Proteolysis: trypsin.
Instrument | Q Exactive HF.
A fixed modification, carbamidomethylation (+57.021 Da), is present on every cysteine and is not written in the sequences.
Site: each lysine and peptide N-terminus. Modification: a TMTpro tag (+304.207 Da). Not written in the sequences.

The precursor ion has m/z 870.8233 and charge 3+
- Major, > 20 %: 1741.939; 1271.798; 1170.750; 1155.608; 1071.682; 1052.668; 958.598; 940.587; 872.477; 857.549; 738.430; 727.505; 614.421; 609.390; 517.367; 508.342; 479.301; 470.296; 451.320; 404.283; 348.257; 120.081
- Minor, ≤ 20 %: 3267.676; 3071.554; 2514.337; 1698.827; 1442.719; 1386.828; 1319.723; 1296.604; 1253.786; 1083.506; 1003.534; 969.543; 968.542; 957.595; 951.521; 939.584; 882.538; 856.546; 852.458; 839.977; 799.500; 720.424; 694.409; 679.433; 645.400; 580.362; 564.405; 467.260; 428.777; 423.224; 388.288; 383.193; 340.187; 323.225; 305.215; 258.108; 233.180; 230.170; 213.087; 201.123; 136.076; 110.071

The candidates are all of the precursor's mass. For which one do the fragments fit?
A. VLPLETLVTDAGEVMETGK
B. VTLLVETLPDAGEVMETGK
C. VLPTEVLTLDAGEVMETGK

Answer A: VLPLETLVTDAGEVMETGK. Matched fragment ions of the b and y series: 11 for A, 6 for B and 8 for C.

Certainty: 0.99
Peaks accounted for:
| m/z | ion |
|---|---|
| 1052.668 | b(7)-H2O |
| 451.320 | y(1) |
| 517.367 | b(2) |
| 508.342 | y(2) |
| 609.390 | y(3) |
| 738.430 | y(4) |
| 727.505 | b(4) |
| 404.283 | b(1) |
| 614.421 | b(3) |
| 939.584 | b(6)-H2O |
| 957.595 | b(6) |
| 305.215 | cleaved tag |
| 856.546 | b(5) |
| 720.424 | y(4)-H2O |
| 258.108 | AGE internal |
| 968.542 | y(6) |
| 951.521 | y(6)-NH3 |
| 340.187 | PLE internal |